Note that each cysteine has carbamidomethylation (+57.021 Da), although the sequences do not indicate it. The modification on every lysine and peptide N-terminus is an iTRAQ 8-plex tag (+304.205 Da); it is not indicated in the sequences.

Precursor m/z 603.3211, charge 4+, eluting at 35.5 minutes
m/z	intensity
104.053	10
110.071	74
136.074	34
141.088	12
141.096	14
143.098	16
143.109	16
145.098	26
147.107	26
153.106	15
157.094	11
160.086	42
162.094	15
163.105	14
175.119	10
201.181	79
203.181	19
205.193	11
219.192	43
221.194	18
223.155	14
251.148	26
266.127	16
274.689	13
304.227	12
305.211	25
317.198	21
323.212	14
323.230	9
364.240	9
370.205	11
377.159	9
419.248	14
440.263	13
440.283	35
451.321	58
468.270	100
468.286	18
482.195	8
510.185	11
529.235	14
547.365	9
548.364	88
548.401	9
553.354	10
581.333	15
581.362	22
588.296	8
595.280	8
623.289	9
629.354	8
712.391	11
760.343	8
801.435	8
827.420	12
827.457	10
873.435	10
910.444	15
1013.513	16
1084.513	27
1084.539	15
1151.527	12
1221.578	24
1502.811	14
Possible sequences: {"YLMDEGAHLHIYDPK": 0.99}
Elemental formula: C96[13C]14H168N26[15N]2O30S | Calculated mass: 2409.2612 Da | Share of listed intensity explained: 41% | Bonds covered: 8 of 14 | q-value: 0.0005 | Protein match: UDP-glucose 6-dehydrogenase (Ugdh, O70475) | Protein positions: 356-370 | Order not fixed by the main ion series: E5-A7, L9-D13
Fragment annotation:
ion	m/z
b1	468.270
y2	548.364
immonium H	110.071
y1	451.321
a1	440.283
immonium Y	136.074
whole tag	305.211
b8	1221.578
b2	581.362
b7	1084.539
int(HIYD)	529.235
y2²⁺	274.689
b4	827.420
b3	712.391
immonium M	104.053
a2	553.354

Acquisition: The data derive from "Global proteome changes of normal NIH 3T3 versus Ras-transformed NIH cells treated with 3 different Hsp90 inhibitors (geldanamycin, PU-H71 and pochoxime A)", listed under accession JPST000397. The sample was taken from Mus musculus. Conditions of this sample: material: cultured fibroblast cells; time: 24 h treatment; medium: DMEM with 10% fetal bovine serum; mixed in run: normal NIH-3T3 and Ras-transformed NIH-3T3 cells treated with vehicle (DMSO), geldanamycin, PU-H71 or pochoxime A. Cleavage enzyme: trypsin. Instrument = TripleTOF 5600.